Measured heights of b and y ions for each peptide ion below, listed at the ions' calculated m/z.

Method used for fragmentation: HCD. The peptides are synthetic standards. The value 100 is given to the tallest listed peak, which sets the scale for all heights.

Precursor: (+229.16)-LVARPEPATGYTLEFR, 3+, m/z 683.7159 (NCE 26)
322.1874 | 75 y_2
335.2341 | 12 b_4++
448.2818 | 62 b_6++
743.4168 | 12 b_12++
799.9588 | 12 b_13++
864.4801 | 100 b_14++
1154.5841 | 25 y_10

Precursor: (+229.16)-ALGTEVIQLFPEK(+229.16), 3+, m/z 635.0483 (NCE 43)
301.2073 | 6 b_1
301.6892 | 16 y_3++
375.2234 | 1 y_4++
376.2757 | 36 y_1
414.2914 | 7 b_2
471.3128 | 5 b_3
505.3183 | 23 y_2
572.3605 | 11 b_4
602.3711 | 74 y_3
701.4031 | 100 b_5
749.4395 | 16 y_4
800.4716 | 72 b_6
862.5236 | 2 y_5
913.5556 | 19 b_7
1041.6141 | 8 b_8

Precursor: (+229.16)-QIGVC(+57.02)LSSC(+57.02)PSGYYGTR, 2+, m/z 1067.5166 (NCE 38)
175.1190 | 17 y_1
276.1666 | 2 y_2
333.1881 | 6 y_3
358.2288 | 100 b_1
471.3128 | 25 b_2
496.2514 | 7 y_4
528.3343 | 35 b_3
627.4027 | 21 b_4
659.3148 | 3 y_5
716.3362 | 5 y_6
787.4333 | 16 b_5
803.3682 | 1 y_7
900.4210 | 12 y_8
987.5494 | 5 b_7
1060.4517 | 4 y_9
1074.5815 | 3 b_8
1147.4836 | 5 y_10
1234.5157 | 9 y_11
1347.5997 | 5 y_12
1507.6304 | 7 y_13
1606.6989 | 2 y_14
1663.7203 | 8 y_15
1776.8043 | 4 y_16

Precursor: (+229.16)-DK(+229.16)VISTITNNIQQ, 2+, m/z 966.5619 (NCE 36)
147.0764 | 8 y_1
275.1350 | 11 y_2
345.1971 | 15 b_1
388.2191 | 2 y_3
551.8472 | 58 b_6++
608.3893 | 50 b_7++
658.9131 | 52 b_8++
702.4550 | 17 b_2
715.9346 | 74 b_9++
772.9561 | 100 b_10++
801.5234 | 25 b_3
829.4981 | 15 b_11++
893.5273 | 4 b_12++
914.6075 | 25 b_4
1001.6395 | 13 b_5
1102.6873 | 18 b_6
1215.7712 | 14 b_7
1316.8190 | 6 b_8
1430.8619 | 9 b_9
1544.9048 | 13 b_10

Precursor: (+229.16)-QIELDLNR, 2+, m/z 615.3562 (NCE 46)
175.1190 | 100 y_1
289.1619 | 13 y_2
358.2288 | 96 b_1
402.2459 | 90 y_3
471.3128 | 42 b_2
517.2729 | 8 y_4
600.3555 | 61 b_3
630.3569 | 14 y_5
713.4395 | 10 b_4
759.3995 | 5 y_6
828.4664 | 46 b_5
872.4836 | 5 y_7

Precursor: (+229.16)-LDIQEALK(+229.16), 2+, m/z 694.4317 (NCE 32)
343.2543 | 34 b_1
376.2757 | 44 y_1
458.2812 | 100 b_2
489.3598 | 21 y_2
560.3969 | 39 y_3
571.3653 | 27 b_3
689.4395 | 25 y_4
699.4238 | 25 b_4
817.4981 | 30 y_5
828.4664 | 33 b_5
899.5035 | 32 b_6
930.5822 | 51 y_6
1012.5876 | 22 b_7
1045.6091 | 36 y_7

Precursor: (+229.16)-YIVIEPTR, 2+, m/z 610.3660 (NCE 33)
175.1190 | 48 y_1
276.1666 | 1 y_2
373.2194 | 100 y_3
393.2336 | 40 b_1
502.2620 | 4 y_4
506.3176 | 27 b_2
605.3860 | 28 b_3
615.3461 | 7 y_5
714.4145 | 11 y_6
718.4701 | 18 b_4
827.4985 | 14 y_7
847.5127 | 37 b_5
944.5654 | 1 b_6
1045.6132 | 4 b_7

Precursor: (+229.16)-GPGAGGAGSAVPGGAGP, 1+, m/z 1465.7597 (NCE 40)
116.0706 | 4 y_1
173.0921 | 10 y_2
287.1917 | 46 b_1
441.2659 | 31 b_3
455.2249 | 12 y_6
512.3030 | 31 b_4
569.3245 | 19 b_5
626.3459 | 29 b_6
697.3831 | 29 b_7
754.4045 | 32 b_8
841.4365 | 100 b_9
912.4736 | 51 b_10
1011.5421 | 10 b_11

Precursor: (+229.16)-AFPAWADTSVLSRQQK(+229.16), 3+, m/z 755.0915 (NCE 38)
301.2073 | 100 b_1
376.2757 | 43 y_1
394.7506 | 2 y_4++
438.2667 | 5 y_5++
448.2757 | 90 b_2
494.8087 | 4 y_6++
504.3343 | 13 y_2
544.3429 | 4 y_7++
545.3285 | 5 b_3
587.8589 | 4 y_8++
616.3656 | 45 b_4
632.3929 | 17 y_3
638.3828 | 74 y_9++
695.8962 | 11 y_10++
731.4148 | 12 y_11++
788.4940 | 2 y_4
802.4449 | 14 b_5
816.4408 | 5 b_13++
824.4544 | 14 y_12++
859.9730 | 7 y_13++
873.4821 | 7 b_6
875.5260 | 6 y_5
880.4701 | 6 b_14++
908.4994 | 63 y_14++
944.4994 | 2 b_15++
982.0336 | 13 y_15++
988.5090 | 15 b_7
1087.6785 | 2 y_7
1174.7106 | 4 y_8
1176.5887 | 3 b_9
1275.7582 | 5 y_9
1390.7852 | 4 y_10
1461.8223 | 4 y_11

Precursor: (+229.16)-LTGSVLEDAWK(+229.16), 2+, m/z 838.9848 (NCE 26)
343.2543 | 52 b_1
376.2757 | 44 y_1
444.3019 | 24 b_2
501.3234 | 10 b_3
562.3550 | 23 y_2
588.3555 | 17 b_4
633.3922 | 100 y_3
667.8613 | 2 y_10++
687.4238 | 27 b_5
748.4191 | 23 y_4
800.5079 | 17 b_6
877.4617 | 15 y_5
929.5505 | 15 b_7
990.5458 | 18 y_6
1044.5775 | 52 b_8
1089.6141 | 5 y_7
1115.6146 | 12 b_9
1176.6462 | 4 y_8
1233.6677 | 11 y_9
1301.6938 | 8 b_10
1334.7153 | 23 y_10

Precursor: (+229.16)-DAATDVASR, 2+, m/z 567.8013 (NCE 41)
175.1190 | 38 y_1
262.1510 | 6 y_2
333.1881 | 6 y_3
345.1971 | 27 b_1
416.2343 | 14 b_2
432.2565 | 69 y_4
487.2714 | 18 b_3
547.2834 | 4 y_5
588.3190 | 9 b_4
648.3311 | 5 y_6
703.3460 | 100 b_5
719.3682 | 7 y_7
790.4053 | 36 y_8
802.4144 | 21 b_6
873.4515 | 11 b_7

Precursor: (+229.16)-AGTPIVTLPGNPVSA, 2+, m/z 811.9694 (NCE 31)
177.0870 | 3 y_2
276.1554 | 2 y_3
301.2073 | 3 b_1
358.2288 | 1 b_2
373.2082 | 44 y_4
459.2765 | 20 b_3
487.2511 | 2 y_5
641.3253 | 55 y_7
669.4133 | 25 b_5
754.4094 | 6 y_8
768.4817 | 36 b_6
869.5294 | 57 b_7
982.6135 | 100 b_8
1136.6876 | 5 b_10
1250.7306 | 31 b_11